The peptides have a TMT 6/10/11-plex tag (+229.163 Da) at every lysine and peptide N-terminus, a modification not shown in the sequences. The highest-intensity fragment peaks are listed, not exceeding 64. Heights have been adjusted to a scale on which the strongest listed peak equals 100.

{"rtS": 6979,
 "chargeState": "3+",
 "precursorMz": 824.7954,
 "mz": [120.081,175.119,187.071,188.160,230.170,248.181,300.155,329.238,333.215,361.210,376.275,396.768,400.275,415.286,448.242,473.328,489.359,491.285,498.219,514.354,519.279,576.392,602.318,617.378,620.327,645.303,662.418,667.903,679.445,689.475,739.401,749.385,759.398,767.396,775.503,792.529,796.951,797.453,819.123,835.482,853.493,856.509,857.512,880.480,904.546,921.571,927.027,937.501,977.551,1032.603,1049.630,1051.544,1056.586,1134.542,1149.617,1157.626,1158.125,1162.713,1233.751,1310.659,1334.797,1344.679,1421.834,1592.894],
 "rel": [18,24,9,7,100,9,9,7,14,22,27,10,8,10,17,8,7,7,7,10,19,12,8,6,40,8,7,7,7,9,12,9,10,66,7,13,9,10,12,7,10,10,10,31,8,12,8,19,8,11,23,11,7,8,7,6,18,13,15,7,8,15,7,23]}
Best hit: MSATFIGNSTAIQELFKR
How sure: 55%
Runners-up: MSATFIGNSTAIQEIFKR 40%
These differ only by I and L, which have the same mass.
Interpreted peaks (top candidate):
m/z 230.17: cleaved tag
m/z 767.40: b(5)
m/z 620.33: b(4)
m/z 880.48: b(6)
m/z 175.12: y(1)
m/z 1592.89: y(12)
m/z 1049.63: y(6)
m/z 361.21: b(1)
m/z 937.50: b(7)
m/z 519.28: b(3)
m/z 120.08: imm F
m/z 448.24: b(2)
m/z 1233.75: y(8)
m/z 333.22: a(1)
m/z 1162.71: y(7)
m/z 792.53: y(4)
m/z 819.12: prec-17^3
m/z 921.57: y(5)
m/z 739.40: a(5)
m/z 1032.60: y(6)-17
m/z 1051.54: b(8)
m/z 396.77: y(4)^2
m/z 797.45: y(12)^2 isotope
m/z 853.49: y(13)^2
m/z 749.39: b(5)-18
m/z 796.95: y(12)^2
m/z 927.03: y(14)^2
m/z 602.32: b(4)-18
m/z 977.55: y(15)^2
m/z 904.55: y(5)-17
m/z 1334.80: y(9)
m/z 491.29: a(3)
m/z 662.42: y(3)-17
m/z 1421.83: y(10)
m/z 775.50: y(4)-17
m/z 1310.66: b(11)
m/z 679.45: y(3)
m/z 667.90: y(9)^2
m/z 1056.59: y(17)^2
m/z 617.38: y(8)^2

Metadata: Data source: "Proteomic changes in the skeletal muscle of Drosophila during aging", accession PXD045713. Source organism: Drosophila melanogaster. Enzymatic digestion was performed using trypsin. Measured on Orbitrap Fusion (HCD).